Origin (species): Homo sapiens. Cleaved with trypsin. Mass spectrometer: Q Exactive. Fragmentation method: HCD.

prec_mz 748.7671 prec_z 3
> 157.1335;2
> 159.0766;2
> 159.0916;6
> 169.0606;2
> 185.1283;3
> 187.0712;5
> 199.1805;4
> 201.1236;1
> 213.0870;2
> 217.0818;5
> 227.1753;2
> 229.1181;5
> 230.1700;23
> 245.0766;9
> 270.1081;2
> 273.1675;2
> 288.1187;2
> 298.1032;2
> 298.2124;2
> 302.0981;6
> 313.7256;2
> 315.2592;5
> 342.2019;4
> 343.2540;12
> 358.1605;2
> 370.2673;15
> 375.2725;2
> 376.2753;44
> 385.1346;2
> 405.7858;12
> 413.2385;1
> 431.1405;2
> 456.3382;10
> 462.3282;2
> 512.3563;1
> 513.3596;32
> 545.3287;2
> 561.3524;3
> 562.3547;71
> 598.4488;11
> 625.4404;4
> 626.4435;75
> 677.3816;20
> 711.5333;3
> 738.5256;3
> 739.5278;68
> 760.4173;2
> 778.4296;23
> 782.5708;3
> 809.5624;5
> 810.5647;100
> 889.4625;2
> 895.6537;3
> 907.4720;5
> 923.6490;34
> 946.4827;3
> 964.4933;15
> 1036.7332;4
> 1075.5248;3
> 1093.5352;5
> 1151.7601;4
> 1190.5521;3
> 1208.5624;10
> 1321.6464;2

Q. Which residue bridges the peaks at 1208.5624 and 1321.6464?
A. The two peaks differ by 113.0840; this matches leucine or isoleucine (L/I), residue mass 113.0841.

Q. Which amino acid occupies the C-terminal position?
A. Lysine, i.e. K.

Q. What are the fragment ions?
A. b6 at 810.5647, b4 at 626.4435, y2 at 562.3547, b5 at 739.5278, y1 at 376.2753, b7 at 923.6490, b3 at 513.3596, intact tag at 230.1700, y4 at 778.4296, y3 at 677.3816, y6 at 964.4933, b1 at 343.2540, a4 at 598.4488, b2 at 456.3382, y8 at 1208.5624, DE internal at 245.0766, imm W at 159.0916, DEG internal at 302.0981, EG internal at 187.0712, TD internal at 217.0818, y5 at 907.4720, y7 at 1093.5352, a1 at 315.2592, ID internal at 229.1181, b9 at 1151.7601, LID internal at 342.2019, IL-CO internal at 199.1805, b8 at 1036.7332, y6-H2O at 946.4827, a5 at 711.5333, y7-H2O at 1075.5248, LA internal at 185.1283, a6 at 782.5708, y8-H2O at 1190.5521, a7 at 895.6537, LA-CO internal at 157.1335, y9 at 1321.6464, GET-H2O internal at 270.1081, y5-H2O at 889.4625, GET internal at 288.1187, EG-H2O internal at 169.0606, IL internal at 227.1753, ILA internal at 298.2124, y2-NH3 at 545.3287, y2-NH3++ at 273.1675, EG-CO internal at 159.0766, IDE internal at 358.1605, y4-H2O at 760.4173, DEGE internal at 431.1405, ID-CO internal at 201.1236, ALID internal at 413.2385

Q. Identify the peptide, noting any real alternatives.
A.
#1 [TMT6plex]-ILGILALIDEGETDWK[TMT6plex] [firm]